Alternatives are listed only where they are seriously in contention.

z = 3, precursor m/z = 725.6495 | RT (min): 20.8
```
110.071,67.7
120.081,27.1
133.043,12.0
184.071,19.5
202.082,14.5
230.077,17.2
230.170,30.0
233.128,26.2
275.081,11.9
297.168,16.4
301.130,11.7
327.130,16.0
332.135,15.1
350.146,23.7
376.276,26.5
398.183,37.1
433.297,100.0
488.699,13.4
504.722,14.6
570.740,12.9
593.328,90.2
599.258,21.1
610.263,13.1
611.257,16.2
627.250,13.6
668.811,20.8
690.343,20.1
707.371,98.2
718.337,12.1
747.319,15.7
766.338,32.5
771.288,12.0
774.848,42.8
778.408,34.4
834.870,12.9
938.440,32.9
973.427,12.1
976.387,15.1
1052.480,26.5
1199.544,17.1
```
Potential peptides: {"NDPYHPDHFNC[Carbamidomethyl]ANC[Carbamidomethyl]GK[TMT6plex]": "99%"}
Modifications: carbamidomethylation on C11, carbamidomethylation on C14 and a TMT 6/10/11-plex tag on K16
Monoisotopic mass: 2173.9261 Da
Precursor error: +0.3 ppm
Bond coverage: 12 of 15
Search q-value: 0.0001
Organism: Felis catus
Observed mass: 2173.927 Da
Order not shown by the fragments: N1-D2, Y4-H5, P6-D7
Fragment ions: 110.071 (imm H); 120.081 (imm F); 133.043 (imm C(cam)); 202.082 (a2); 230.077 (b2); 230.170 (tag ion); 275.081 (int NC[Carbamidomethyl]); 297.168 (y3 2+); 301.130 (int YH); 327.130 (b3); 350.146 (int HPD); 376.276 (y1); 398.183 (int PYH); 433.297 (y2); 488.699 (b8 2+); 593.328 (y3); 599.258 (a5); 610.263 (int PYHPD); 611.257 (int PDHFN); 627.250 (b5); 668.811 (y9 2+); 690.343 (y4-NH3); 707.371 (y4); 747.319 (int PYHPDH); 766.338 (y11-NH3 2+); 771.288 (int PDHFNC[Carbamidomethyl]); 774.848 (y11 2+); 778.408 (y5); 834.870 (y12-NH3 2+); 938.440 (y6); 973.427 (y14 2+); 976.387 (b8); 1052.480 (y7); 1199.544 (y8)

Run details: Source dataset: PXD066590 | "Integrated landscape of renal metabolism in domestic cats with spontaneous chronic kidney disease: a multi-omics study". The biological source of the sample is Felis catus. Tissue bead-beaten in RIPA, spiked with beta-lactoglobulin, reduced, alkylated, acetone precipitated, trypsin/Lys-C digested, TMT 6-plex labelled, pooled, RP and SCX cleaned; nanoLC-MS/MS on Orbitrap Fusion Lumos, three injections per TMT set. Experimental condition: material: kidney medulla. Digestion enzyme: trypsin. Mass spectrometer used: Orbitrap Fusion Lumos.